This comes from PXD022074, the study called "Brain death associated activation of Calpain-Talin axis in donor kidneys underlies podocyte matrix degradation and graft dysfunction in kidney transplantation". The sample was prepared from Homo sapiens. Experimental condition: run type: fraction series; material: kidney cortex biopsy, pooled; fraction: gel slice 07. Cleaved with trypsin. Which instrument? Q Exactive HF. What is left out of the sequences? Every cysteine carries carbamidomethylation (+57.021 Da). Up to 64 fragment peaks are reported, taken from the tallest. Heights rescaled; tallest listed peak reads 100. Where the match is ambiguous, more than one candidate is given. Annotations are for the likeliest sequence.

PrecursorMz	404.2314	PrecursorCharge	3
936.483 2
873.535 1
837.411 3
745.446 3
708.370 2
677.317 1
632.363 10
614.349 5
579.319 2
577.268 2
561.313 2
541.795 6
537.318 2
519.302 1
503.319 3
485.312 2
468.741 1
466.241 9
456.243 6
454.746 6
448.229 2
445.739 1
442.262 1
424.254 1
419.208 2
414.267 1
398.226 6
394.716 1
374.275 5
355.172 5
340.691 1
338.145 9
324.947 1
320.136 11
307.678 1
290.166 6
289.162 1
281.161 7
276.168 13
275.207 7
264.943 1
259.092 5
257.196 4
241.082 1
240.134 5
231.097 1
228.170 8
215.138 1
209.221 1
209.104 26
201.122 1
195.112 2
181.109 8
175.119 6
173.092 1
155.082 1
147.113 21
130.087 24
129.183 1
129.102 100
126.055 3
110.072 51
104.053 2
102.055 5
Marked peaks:
ion	m/z
y1	147.113
y2	275.207
y3	374.275
y4	503.319
y5	632.363
y6	745.446
y7	873.535
y9^2+	537.318
b2	209.104
b3	338.145
b4	466.241
b5	579.319
b5^2+	290.166
b6	708.370
b7	837.411
b7^2+	419.208
b8	936.483
b8^2+	468.741
y1-H2O	129.102
y1-NH3	130.087
y2-H2O	257.196
y4-H2O	485.312
y5-H2O	614.349
y5-H2O^2+	307.678
b3-H2O	320.136
b4-H2O	448.229
b5-H2O	561.313
b5-H2O^2+	281.161
a2	181.109
precursor-H2O^3+	398.226
int VK	228.170
int EE-CO	231.097
int EE-H2O	241.082
int EE	259.092
E immonium	102.055
H immonium	110.072
Best hit: HAEKIEEVKK (0.99)
Mods: none
Monoisotopic mass: 1209.6717 Da
Error: +0.5 ppm
Explained intensity: 82%
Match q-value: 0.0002
From protein: Serrate RNA effector molecule homolog (SRRT, Q9BXP5)
Location: 736-745
Species: Homo sapiens
Precursor neutral mass: 1209.672 Da